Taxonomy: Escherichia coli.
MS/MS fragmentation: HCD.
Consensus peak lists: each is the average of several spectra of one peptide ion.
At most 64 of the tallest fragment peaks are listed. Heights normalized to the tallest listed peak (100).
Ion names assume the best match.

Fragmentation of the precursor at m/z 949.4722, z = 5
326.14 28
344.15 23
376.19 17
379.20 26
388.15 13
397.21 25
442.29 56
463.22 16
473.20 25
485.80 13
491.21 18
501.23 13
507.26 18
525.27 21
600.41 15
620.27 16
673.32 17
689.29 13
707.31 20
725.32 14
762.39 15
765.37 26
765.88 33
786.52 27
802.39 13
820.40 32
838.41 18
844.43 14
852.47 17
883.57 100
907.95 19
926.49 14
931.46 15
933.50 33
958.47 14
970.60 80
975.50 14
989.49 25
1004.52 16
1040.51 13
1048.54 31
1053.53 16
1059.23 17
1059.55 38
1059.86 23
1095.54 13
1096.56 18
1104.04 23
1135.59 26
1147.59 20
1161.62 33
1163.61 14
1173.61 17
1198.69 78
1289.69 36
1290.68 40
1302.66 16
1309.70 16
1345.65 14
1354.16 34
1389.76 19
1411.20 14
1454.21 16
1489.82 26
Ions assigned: y5 = 600.41; y7 = 786.52; y8 = 883.57; y8(2+) = 442.29; y9 = 970.60; y9(2+) = 485.80; y11 = 1198.69; y13 = 1489.82; y25(3+) = 933.50; y28(3+) = 1059.23; y30(3+) = 1135.59; y35(3+) = 1302.66; b3 = 344.15; b4 = 491.21; b6 = 725.32; b7 = 838.41; b3-18 = 326.14; b4-18 = 473.20; b5-18 = 620.27; b6-18 = 707.31; b7-18 = 820.40; a4 = 463.22; y28(3+) isotope = 1059.55
Best hit: EVDFFSIGTN(+0.98)DLTQYTLAVDRGNDMISHLYQPMSPSVLNLIK [toss-up]; EVDFFSIGTNDLTQYTLAVDRGN(+0.98)DMISHLYQPMSPSVLNLIK [toss-up]
Protein match: Phosphoenolpyruvate-protein phosphotransferase (ptsI, P08839); Residues: 445-486; Organism: Escherichia coli